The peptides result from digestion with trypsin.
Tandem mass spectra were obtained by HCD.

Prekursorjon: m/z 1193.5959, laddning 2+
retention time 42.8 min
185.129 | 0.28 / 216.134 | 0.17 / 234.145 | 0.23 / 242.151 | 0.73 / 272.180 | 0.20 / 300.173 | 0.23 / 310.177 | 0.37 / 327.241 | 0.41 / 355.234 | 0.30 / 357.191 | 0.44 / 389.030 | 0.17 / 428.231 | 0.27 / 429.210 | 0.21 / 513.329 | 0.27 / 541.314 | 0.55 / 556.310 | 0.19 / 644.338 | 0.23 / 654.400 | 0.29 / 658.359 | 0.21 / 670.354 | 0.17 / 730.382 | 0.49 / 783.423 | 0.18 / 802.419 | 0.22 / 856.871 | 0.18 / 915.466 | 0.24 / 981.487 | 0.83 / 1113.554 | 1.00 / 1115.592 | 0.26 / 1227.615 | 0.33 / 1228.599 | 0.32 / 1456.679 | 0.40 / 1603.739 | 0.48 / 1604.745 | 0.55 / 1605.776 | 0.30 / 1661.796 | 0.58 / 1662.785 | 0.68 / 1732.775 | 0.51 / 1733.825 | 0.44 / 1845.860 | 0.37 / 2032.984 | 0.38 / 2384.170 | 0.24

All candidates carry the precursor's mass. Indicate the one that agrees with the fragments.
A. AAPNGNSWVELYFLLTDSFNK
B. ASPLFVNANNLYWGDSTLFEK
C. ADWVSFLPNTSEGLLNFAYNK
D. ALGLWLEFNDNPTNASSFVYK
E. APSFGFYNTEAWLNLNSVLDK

D: ALGLWLEFNDNPTNASSFVYK.

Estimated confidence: 0.99
Fragment annotation: y2 (310.177); y4 (556.310); y6 (730.382); y8 (915.466); y10 (1113.554); y11 (1227.615); y13 (1456.679); y14 (1603.739); y15 (1732.775); y16 (1845.860); b2 (185.129); b3 (242.151); b4 (355.234); b5 (541.314); b6 (654.400); a4 (327.241); int. LW (300.173); int. GLW (357.191); int. WLE (429.210); y14+i (1604.745)